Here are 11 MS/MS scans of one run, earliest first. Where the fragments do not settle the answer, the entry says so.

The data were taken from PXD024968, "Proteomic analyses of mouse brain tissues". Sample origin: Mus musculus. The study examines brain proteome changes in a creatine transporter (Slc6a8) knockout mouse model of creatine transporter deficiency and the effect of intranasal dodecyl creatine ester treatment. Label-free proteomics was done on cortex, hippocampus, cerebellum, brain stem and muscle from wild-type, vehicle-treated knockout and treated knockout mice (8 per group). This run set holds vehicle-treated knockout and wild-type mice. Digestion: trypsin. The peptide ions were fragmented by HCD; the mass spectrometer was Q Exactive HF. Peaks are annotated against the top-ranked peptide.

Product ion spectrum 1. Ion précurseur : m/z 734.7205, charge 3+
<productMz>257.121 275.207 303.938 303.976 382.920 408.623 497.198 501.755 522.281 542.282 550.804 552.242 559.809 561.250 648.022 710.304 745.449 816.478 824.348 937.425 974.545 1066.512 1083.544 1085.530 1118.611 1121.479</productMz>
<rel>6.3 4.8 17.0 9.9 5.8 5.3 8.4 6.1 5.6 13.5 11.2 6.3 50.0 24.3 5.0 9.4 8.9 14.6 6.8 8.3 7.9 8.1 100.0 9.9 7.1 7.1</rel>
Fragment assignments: {"542.282": "b10^2", "550.804": "y11-18^2", "559.809": "y11^2", "1083.544": "b10", "1118.611": "y11"}
Assignment: TQSRLTPPAMPPPPTTQGAPR via the M+1 peak
Reliability: less likely

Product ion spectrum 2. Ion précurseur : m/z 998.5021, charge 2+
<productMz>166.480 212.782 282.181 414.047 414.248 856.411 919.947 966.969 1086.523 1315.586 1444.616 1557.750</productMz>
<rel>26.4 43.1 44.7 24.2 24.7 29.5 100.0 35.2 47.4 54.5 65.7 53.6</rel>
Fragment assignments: {"282.181": "internal PAL", "919.947": "y15^2", "1086.523": "y8", "1315.586": "y10", "1444.616": "y11"}
Assignment: GVPALIENDQHMNC[Carbamidomethyl]IRK via the M+1 peak
Reliability: highly likely

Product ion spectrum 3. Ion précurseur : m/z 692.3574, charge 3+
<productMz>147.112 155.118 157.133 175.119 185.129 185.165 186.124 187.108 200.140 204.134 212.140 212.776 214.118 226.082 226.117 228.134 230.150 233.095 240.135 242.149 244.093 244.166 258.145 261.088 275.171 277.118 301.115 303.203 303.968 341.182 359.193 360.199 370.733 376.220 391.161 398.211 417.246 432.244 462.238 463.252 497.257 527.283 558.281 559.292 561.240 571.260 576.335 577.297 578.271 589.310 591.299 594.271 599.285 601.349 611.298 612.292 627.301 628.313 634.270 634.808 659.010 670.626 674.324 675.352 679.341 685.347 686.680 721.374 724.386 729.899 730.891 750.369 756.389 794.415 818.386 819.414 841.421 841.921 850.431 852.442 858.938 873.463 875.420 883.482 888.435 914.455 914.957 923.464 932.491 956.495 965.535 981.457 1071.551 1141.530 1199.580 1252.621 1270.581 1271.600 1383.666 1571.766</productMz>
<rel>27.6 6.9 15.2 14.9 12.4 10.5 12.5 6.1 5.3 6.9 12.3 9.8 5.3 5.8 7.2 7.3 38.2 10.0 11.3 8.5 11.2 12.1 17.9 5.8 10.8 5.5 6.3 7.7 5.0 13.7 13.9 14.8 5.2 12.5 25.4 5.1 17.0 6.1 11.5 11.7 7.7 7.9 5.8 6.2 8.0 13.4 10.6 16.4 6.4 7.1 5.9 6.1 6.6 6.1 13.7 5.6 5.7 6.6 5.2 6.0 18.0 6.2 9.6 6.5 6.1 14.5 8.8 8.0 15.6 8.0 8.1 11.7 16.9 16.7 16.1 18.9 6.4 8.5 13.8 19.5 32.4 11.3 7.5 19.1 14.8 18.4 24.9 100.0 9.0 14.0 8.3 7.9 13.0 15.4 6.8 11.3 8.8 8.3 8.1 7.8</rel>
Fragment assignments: {"147.112": "y1", "212.140": "b2-18", "230.150": "b2", "258.145": "y2-17", "275.171": "y2", "341.182": "b3-18", "359.193": "b3", "376.220": "y3", "463.252": "y4", "576.335": "y5", "601.349": "y10^2", "686.680": "precursor-17^3", "729.899": "y12^2", "750.369": "b12^2", "794.415": "y13^2", "819.414": "y7", "841.421": "b14-18^2", "841.921": "b14-17^2", "850.431": "b14^2", "858.938": "y14^2", "914.455": "y15-18^2", "914.957": "y15-17^2", "923.464": "y15^2", "932.491": "y8"}
Assignment: TKEEEQQ[Deamidated]RLINELSTQK
Reliability: about even
Lower-ranked matches: TKEEEQ[Deamidated]QRLINELSTQK (about even)
The site of the modification is ambiguous.

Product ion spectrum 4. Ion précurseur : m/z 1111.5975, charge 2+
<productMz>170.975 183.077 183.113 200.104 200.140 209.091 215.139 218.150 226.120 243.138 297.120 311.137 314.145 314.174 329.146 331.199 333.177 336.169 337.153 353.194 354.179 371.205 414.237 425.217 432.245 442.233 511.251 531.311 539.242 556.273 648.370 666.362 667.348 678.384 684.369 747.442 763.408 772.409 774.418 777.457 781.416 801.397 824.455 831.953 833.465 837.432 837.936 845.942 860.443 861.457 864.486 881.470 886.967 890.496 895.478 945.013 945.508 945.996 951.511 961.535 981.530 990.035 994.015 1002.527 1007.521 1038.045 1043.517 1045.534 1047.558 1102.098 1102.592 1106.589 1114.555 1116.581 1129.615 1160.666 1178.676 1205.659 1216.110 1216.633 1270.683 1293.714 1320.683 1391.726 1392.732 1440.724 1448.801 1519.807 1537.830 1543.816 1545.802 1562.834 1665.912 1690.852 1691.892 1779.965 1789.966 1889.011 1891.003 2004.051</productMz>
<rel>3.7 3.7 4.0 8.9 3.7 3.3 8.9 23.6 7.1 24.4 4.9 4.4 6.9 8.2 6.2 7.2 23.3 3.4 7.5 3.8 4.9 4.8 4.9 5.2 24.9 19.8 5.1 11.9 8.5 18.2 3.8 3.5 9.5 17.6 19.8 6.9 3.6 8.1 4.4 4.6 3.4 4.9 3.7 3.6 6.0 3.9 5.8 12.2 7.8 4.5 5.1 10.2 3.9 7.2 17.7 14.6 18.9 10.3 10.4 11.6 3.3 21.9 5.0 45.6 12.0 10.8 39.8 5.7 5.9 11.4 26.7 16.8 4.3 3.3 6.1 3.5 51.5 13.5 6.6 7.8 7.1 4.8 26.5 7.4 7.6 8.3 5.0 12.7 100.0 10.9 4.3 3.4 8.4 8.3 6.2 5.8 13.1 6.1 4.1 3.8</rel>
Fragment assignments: none
Assignment: unidentified

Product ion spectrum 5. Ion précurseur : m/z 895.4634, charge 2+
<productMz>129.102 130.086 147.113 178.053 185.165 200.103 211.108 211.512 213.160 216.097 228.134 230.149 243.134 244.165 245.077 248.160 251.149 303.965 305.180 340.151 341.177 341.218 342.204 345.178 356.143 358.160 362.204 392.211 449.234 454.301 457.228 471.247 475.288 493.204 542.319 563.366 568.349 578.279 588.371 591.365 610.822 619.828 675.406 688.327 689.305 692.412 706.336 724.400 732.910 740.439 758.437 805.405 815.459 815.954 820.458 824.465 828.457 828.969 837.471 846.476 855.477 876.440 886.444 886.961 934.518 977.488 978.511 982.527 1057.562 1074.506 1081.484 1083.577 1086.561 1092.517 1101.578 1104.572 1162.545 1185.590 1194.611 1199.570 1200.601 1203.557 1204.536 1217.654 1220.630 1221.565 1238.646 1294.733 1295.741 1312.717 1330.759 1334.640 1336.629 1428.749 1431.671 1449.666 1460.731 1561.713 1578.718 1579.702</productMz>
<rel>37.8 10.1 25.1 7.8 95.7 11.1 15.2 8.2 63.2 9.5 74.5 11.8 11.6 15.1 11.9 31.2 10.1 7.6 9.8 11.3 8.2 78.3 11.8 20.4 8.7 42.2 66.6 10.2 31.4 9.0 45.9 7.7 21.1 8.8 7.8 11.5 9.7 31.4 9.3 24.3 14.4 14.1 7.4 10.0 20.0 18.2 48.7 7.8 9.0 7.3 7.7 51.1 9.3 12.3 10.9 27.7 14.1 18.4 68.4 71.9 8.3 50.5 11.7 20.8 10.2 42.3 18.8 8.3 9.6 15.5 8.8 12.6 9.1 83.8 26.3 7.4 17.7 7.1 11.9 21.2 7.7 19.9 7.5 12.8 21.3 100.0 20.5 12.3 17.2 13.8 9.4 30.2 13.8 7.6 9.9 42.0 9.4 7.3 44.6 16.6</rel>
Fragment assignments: {"129.102": "y1-18", "130.086": "y1-17", "147.113": "y1", "211.108": "b2-17", "228.134": "b2", "230.149": "y2-18", "248.160": "y2", "341.218": "b3", "345.178": "y3-17", "362.204": "y3", "454.301": "b4", "475.288": "y4", "563.366": "a5", "588.371": "y5", "591.365": "b5", "619.828": "y11-98^2", "675.406": "y6", "692.412": "b6", "732.910": "y13-98^2", "758.437": "y7-98", "820.458": "b7", "846.476": "precursor-98^2", "886.961": "precursor-17^2", "934.518": "b8", "1081.484": "y9-17", "1101.578": "y10-98", "1104.572": "b10-98", "1199.570": "y10", "1217.654": "b11-98", "1238.646": "y11-98", "1330.759": "b12-98", "1336.629": "y11"}
Assignment: VQLLHTQNT[Phospho]SLINTK
Reliability: more likely than not
Lower-ranked matches: VQLLHTQNTS[Phospho]LINTK (less likely)
The site of the modification is ambiguous.

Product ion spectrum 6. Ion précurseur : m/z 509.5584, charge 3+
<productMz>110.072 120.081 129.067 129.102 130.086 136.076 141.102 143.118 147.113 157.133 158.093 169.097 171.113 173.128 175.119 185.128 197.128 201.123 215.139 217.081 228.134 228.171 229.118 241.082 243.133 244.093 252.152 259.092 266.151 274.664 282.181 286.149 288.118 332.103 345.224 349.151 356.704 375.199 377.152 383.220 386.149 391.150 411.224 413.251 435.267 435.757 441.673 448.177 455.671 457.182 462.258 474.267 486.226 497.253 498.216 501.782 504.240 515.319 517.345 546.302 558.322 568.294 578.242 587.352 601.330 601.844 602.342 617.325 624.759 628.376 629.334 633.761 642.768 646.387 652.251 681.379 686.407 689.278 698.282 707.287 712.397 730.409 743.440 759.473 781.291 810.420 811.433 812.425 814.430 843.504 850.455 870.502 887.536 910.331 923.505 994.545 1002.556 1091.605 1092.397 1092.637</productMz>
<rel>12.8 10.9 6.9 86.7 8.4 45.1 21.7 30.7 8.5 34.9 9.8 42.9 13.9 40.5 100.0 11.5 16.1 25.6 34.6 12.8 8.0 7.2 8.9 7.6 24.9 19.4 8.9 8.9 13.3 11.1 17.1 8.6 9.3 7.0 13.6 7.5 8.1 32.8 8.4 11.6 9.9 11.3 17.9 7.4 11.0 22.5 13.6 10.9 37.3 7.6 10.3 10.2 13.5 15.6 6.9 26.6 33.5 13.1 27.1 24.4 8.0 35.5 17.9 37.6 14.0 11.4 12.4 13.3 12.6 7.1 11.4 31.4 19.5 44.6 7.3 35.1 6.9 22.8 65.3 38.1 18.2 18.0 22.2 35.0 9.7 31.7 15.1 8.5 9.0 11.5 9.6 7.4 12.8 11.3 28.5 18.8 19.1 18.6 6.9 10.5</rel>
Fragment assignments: {"158.093": "y1-17", "175.119": "y1", "215.139": "a2", "243.133": "b2", "286.149": "y2-18", "375.199": "y3", "448.177": "y7-18^2", "457.182": "y7^2", "486.226": "y4-18", "504.240": "y4", "578.242": "y9^2", "617.325": "y5", "633.761": "y10-18^2", "642.768": "y10^2", "698.282": "y11-18^2", "707.287": "y11^2", "781.291": "b6", "910.331": "b7"}
Assignment: IEELEEEIEAER, carrying a potassium ion in place of a proton (+37.956 Da) at an undetermined site
Reliability: about even
Lower-ranked matches: IEELEEELEAER with a potassium ion in place of a proton (+37.956 Da) (unlocalised) (about even)
I/L variants: identical fragment masses.

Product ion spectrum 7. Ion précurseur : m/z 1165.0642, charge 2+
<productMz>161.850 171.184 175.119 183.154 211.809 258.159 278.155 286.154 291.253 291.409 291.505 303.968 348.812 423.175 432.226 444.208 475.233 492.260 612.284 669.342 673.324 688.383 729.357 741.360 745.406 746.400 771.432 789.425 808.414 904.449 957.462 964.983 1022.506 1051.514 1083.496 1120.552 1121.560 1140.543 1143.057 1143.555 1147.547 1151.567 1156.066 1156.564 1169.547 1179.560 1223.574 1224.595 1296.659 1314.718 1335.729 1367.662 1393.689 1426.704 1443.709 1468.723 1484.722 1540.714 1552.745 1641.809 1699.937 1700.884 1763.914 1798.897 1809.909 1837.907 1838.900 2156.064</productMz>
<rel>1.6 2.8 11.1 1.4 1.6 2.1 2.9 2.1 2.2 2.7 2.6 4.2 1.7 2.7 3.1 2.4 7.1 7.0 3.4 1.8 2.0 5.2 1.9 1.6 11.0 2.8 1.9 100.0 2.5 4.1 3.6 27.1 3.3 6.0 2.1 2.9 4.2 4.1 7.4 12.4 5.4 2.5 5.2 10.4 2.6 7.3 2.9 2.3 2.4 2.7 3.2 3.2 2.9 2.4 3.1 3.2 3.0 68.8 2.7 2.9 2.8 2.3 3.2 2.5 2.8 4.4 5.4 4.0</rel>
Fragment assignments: none
Assignment: no reliable match

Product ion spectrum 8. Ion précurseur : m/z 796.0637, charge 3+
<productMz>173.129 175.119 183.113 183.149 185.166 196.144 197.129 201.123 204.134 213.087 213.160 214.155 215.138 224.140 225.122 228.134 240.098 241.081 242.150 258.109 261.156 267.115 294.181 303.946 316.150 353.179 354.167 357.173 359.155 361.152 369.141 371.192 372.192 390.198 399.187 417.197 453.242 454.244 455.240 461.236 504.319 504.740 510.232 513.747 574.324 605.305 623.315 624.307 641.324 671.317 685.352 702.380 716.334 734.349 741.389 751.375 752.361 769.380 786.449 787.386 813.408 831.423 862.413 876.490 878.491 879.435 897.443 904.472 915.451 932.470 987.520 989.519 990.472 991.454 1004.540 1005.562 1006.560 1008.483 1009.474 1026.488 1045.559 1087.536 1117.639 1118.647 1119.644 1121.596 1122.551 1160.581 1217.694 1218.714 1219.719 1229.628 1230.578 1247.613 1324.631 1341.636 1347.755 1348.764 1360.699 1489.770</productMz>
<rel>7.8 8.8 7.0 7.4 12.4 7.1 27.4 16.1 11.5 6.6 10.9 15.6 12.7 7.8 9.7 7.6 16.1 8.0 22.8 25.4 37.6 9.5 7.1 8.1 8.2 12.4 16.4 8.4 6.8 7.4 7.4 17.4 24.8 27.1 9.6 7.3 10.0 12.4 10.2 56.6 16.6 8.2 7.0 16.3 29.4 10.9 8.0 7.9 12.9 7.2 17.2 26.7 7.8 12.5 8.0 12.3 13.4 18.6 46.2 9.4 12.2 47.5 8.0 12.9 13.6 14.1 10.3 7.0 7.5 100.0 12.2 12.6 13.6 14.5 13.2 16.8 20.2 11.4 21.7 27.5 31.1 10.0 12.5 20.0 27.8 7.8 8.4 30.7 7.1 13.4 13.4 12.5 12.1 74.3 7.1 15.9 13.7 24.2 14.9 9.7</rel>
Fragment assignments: {"173.129": "internal IS-28", "183.113": "internal IS-18", "197.129": "internal LT-18", "201.123": "internal IS", "204.134": "y2", "214.155": "internal LQ-28", "215.138": "internal LT", "228.134": "internal NL", "242.150": "internal LQ", "258.109": "a2", "261.156": "y3", "316.150": "internal ISD", "359.155": "internal TEQ", "371.192": "internal QEI", "372.192": "y4-18", "390.198": "y4", "417.197": "internal SDLT", "461.236": "y5", "504.740": "b8-18^2", "510.232": "b4-18", "513.747": "b8^2", "574.324": "y6", "623.315": "b5-18", "624.307": "y12^2", "641.324": "b5", "671.317": "b11^2", "685.352": "y7-17", "702.380": "y7", "741.389": "a6", "751.375": "b6-18", "752.361": "b6-17", "769.380": "b6", "813.408": "y8-18", "831.423": "y8", "879.435": "b7-18", "897.443": "b7", "915.451": "y9-17", "932.470": "y9", "990.472": "b17-17^2", "1008.483": "b8-18", "1026.488": "b8", "1045.559": "y10", "1122.551": "b9-17", "1160.581": "y11", "1230.578": "y12-17", "1247.613": "y12", "1341.636": "b11", "1360.699": "y13"}
Assignment: [Acetyl]-ENKNLQQEISDLTEQIAEGGK
Reliability: about even

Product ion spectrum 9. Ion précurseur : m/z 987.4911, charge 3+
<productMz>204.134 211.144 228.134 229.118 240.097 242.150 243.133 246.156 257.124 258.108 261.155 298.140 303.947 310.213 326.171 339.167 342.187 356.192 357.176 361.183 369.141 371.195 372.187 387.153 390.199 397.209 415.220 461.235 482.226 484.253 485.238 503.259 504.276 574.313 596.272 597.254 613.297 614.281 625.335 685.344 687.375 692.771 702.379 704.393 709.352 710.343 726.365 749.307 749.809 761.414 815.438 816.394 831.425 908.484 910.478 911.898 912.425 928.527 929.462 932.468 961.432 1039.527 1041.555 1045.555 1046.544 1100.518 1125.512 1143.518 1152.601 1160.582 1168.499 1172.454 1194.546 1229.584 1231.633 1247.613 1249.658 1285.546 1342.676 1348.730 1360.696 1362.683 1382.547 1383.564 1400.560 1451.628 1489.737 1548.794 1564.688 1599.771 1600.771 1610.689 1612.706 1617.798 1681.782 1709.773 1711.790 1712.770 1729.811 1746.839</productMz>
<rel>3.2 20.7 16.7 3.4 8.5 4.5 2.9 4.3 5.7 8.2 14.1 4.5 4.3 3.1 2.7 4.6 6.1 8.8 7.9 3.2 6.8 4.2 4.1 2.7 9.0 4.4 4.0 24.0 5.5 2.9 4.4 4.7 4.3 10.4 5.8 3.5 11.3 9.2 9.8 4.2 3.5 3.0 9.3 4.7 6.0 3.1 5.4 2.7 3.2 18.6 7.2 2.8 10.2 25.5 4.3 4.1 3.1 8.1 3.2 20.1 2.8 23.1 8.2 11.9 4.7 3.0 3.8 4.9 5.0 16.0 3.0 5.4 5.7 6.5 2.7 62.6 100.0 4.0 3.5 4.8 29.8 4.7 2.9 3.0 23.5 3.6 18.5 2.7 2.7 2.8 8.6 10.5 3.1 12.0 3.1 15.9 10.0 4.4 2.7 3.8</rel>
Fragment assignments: {"246.156": "y2", "1342.676": "y11-18", "1360.696": "y11", "1489.737": "y12", "1600.771": "b13", "1617.798": "y13", "1711.790": "b14-18", "1712.770": "b14-17", "1729.811": "b14"}
Assignment: IFH[Carbamidomethyl]DLDMLTTVQEENEPVIYNRAR
Reliability: less likely

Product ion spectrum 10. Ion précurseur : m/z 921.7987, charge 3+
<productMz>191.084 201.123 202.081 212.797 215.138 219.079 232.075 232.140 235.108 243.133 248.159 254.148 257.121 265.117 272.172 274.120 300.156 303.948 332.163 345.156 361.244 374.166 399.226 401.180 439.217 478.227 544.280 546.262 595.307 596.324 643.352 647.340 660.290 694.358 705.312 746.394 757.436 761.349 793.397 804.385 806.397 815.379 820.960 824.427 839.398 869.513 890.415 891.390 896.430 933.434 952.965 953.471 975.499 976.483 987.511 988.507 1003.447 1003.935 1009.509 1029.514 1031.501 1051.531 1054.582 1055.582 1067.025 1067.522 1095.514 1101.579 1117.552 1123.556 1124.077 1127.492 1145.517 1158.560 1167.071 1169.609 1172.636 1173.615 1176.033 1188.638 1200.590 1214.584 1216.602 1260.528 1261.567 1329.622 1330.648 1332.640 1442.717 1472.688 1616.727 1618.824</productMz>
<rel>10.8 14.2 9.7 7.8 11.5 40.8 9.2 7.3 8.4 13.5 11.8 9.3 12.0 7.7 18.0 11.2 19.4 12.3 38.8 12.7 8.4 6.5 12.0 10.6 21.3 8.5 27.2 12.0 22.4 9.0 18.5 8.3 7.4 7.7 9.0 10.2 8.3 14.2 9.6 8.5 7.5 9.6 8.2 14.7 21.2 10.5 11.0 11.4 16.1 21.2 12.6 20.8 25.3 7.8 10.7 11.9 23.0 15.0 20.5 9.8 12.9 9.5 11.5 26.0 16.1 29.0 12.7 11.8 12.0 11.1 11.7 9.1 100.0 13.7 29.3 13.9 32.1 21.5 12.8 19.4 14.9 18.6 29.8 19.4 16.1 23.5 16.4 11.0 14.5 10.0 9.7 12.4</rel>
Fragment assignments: none
Assignment: no reliable match

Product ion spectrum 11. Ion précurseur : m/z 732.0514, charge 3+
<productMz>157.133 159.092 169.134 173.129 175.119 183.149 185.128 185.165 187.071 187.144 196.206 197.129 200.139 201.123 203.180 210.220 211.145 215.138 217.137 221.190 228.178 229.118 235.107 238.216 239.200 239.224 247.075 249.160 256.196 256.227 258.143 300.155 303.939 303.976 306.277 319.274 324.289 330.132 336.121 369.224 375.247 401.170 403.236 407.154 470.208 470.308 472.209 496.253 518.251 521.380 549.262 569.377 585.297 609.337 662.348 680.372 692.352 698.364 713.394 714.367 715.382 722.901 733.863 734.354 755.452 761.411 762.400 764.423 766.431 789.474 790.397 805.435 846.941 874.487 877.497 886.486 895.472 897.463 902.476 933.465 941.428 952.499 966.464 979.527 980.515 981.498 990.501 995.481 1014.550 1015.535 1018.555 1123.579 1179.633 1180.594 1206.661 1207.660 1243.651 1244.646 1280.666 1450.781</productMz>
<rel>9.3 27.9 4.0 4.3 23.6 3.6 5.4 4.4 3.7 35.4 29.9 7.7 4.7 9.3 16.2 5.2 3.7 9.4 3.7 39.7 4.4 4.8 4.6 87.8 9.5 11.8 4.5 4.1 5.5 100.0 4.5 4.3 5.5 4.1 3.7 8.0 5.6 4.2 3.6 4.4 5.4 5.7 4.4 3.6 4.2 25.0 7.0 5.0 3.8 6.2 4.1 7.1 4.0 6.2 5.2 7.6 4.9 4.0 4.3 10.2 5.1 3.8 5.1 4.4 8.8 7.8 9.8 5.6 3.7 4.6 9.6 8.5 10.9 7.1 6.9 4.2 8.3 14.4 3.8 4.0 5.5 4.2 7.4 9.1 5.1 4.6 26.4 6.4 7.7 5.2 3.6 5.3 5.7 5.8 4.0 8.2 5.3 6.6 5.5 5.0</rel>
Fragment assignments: {"159.092": "imm W", "175.119": "y1", "187.144": "a2", "197.129": "b2-18", "215.138": "b2", "470.308": "y4", "569.377": "y5", "698.364": "y17^3", "733.863": "y12^2", "755.452": "y6", "790.397": "y13^2", "846.941": "y14^2", "886.486": "y7", "897.463": "y15^2", "981.498": "y16-18^2", "990.501": "y16^2", "1014.550": "y8", "1180.594": "b10"}
Assignment: TLWTILDVTDQMWVPVVR and a sodium ion in place of a proton (+21.982 Da), position not fixed by the fragments
Reliability: highly likely